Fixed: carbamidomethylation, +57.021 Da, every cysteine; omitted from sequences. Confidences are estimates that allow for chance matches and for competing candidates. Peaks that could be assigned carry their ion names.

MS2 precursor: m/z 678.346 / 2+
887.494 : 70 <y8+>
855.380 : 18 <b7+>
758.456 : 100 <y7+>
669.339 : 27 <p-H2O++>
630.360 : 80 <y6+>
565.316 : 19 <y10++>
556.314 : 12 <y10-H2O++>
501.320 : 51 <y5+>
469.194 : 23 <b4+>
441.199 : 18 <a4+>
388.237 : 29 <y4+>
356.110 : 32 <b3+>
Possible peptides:
* [-17.0265]-QDELEKELAAAR	0.99
Matched intensity: 100%
Bonds covered: 7 of 11

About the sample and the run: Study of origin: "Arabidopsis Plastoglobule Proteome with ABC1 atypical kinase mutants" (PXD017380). Taxonomy: Arabidopsis thaliana. Sample details: strain: Col-0; time: 2.5 weeks growth; medium: soil, 16 hour photoperiod. The peptides come from proteins digested with trypsin. The instrument was Q Exactive.